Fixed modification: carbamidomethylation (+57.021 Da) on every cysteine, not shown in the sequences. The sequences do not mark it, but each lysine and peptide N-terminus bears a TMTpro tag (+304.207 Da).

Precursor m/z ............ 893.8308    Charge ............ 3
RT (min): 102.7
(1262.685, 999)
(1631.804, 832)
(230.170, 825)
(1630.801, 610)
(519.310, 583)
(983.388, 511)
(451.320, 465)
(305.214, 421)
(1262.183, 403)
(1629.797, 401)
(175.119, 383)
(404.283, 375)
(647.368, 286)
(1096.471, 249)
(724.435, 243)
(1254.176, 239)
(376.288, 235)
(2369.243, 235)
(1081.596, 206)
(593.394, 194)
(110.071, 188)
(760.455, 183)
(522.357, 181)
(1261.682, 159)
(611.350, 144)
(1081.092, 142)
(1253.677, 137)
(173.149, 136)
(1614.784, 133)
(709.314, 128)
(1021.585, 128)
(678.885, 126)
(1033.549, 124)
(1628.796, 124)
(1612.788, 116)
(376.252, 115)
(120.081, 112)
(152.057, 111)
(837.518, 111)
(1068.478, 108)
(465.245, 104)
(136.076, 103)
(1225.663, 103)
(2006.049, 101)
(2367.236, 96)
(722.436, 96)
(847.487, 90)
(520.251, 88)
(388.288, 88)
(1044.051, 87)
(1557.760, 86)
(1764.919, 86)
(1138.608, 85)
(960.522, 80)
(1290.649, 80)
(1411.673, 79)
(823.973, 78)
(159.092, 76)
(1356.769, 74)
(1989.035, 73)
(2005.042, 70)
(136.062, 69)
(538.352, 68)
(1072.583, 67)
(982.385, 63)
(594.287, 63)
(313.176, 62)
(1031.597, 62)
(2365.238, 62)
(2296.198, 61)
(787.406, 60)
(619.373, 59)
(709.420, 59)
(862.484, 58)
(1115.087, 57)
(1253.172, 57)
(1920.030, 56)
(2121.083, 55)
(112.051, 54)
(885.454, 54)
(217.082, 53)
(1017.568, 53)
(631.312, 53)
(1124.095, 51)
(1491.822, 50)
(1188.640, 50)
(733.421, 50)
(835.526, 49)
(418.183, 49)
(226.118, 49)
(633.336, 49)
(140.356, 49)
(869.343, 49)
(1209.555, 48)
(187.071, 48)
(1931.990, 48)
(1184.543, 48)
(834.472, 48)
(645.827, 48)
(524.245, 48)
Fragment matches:
- y1 +K, 451.32
- y2 +A, 522.36
- y3 +A, 593.39
- y4 +E, 722.44
- y5 +L, 835.53
- y7 +GE, 1021.59
- y12 2+, 823.97
- y15 +SGE, 1920.03
- y15 2+, 960.52
- y17 2+ +QL, 1081.09
- y18 2+ +D, 1138.61
- b1 +V, 404.28
- b2 +D, 519.31
- b3 +Q, 647.37
- b4 +L, 760.46
- b5 +S, 847.49
- b7 +GE, 1033.55
- b9 +QE, 1290.65
- b16 2+, 1044.05
- b18 2+ +AA, 1115.09
- y17-NH3 2+, 1072.58
- a1, 376.29
- a3, 619.37
- whole tag, 305.21
- y17 2+ isotope, 1081.60
Top candidate: VDQLSGEQEVLRGELEAAK
Estimated confidence: near certain
Modified residues: only the fixed ones; Molecular formula: C103[13C]14H197N27[15N]4O39; Mass error: -1.1 ppm; Matched intensity: 29%; Bond coverage: 13 of 18; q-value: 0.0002; From protein: C-Jun-amino-terminal kinase-interacting protein 3 (MAPK8IP3, Q9UPT6); Protein positions: 448-466; Species: Homo sapiens; Observed mass: 2678.471 Da; Order taken from the database: G6-E7, Q8-E9, V10-R12, G13-E14
Probable co-eluting peptide: CEDCGGLLSEGDNQGCYPLDGHILCK (4+, m/z 894.67): b2 594.29, y2 611.35, b3 709.31, y3 724.44, y4 837.52, b4 869.34, b6 983.39, y6 1031.60, b7 1096.47, b8 1209.56, y9 1356.77

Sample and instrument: The sample was obtained from Homo sapiens. Peptides were produced with trypsin as the protease. Peptides were fragmented with HCD and the spectra were recorded on Orbitrap Exploris 480.